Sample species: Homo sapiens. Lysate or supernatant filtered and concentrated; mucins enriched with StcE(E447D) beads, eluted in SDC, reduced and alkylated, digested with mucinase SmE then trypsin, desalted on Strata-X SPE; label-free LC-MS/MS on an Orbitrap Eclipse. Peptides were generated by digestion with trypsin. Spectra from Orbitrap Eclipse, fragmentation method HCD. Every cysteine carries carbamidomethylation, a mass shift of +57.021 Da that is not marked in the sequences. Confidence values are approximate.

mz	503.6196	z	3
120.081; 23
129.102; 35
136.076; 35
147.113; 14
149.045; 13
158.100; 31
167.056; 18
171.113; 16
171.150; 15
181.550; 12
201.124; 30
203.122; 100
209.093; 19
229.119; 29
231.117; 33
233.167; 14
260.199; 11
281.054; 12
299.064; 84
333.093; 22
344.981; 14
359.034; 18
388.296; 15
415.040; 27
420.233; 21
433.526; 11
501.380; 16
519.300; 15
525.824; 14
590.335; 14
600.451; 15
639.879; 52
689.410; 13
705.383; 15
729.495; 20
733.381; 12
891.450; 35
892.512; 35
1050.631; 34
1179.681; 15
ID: MVVESAYEVIKLK (confidence 99%)
Modified residues: none | Error: +3.3 ppm | Backbone bonds with an ion: 10 of 12 | Neutral mass: 1507.837 Da
Matched peaks: a2 at 203.12, y11(2+) at 639.88, imm Y at 136.08, y9 at 1050.63, b2 at 231.12, int. VE-28 at 201.12, int. VE at 229.12, y6 at 729.50, y4 at 501.38, y3 at 388.30, y10 at 1179.68, y5 at 600.45, y9(2+) at 525.82, y1 at 147.11, y10(2+) at 590.34, y12(2+) at 689.41, y2 at 260.20